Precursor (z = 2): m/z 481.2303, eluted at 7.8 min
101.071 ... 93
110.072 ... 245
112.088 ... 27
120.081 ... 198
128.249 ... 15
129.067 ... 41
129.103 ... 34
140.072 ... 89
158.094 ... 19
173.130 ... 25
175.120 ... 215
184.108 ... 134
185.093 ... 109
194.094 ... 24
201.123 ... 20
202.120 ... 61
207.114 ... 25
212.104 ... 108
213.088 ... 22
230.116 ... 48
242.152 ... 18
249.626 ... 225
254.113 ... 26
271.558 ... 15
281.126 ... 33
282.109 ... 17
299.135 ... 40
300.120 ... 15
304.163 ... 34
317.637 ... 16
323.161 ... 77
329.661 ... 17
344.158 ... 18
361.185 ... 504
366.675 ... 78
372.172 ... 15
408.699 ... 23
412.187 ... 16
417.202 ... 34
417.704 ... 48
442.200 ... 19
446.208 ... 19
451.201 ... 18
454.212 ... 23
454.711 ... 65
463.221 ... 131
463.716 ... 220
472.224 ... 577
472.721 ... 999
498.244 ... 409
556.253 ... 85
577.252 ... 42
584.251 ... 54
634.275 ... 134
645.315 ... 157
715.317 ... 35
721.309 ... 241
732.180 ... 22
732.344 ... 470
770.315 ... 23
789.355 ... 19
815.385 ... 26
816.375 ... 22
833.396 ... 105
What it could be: {"QTSFHGER": "99%"}
Modified residues: none
Calculated mass: 960.4413 Da
Intensity explained: 74%
Backbone bonds with an ion: 7 of 7
Protein match: Molybdopterin oxidoreductase Fe4S4 domain-containing protein (SAMN02745219_03253, A0A1M6LVR9)
Protein positions: 122-129
Observed mass: 960.446 Da
Residues whose order the peaks leave open: none
Peak assignments: prec-17^2 472.721 | prec-18^2 472.224 | y3 361.185 | y6 732.344 | y4 498.244 | Imm-H 110.072 | y4^2 249.626 | y1 175.120 | Imm-F 120.081 | y5 645.315 | b2-18 212.104 | y7 833.396 | a1 101.071 | y6^2 366.675 | y5^2 323.161 | a2 202.120 | b5-17 584.251 | b2 230.116 | b3-18 299.135 | y6-17 715.317 | y2 304.163 | y7^2 417.202 | Imm-R-17 112.088 | y7-18 815.385 | b7-17 770.315 | b2-17 213.088 | y7-17 816.375 | b4-18 446.208 | y1-17 158.094 | y3-17 344.158 | b3-17 300.120

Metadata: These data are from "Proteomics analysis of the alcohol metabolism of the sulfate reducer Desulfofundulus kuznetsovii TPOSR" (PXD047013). This sample is of Desulfofundulus sp. TPOSR origin. Experimental condition: strain: TPOSR (DSM 110707); genome: GCF_011393055.1; material: cells; treatment: lactate (20 mM) as electron donor; time: mid-exponential phase. Cleavage enzyme: trypsin. Precursors were fragmented using HCD; instrument: Orbitrap Exploris 480.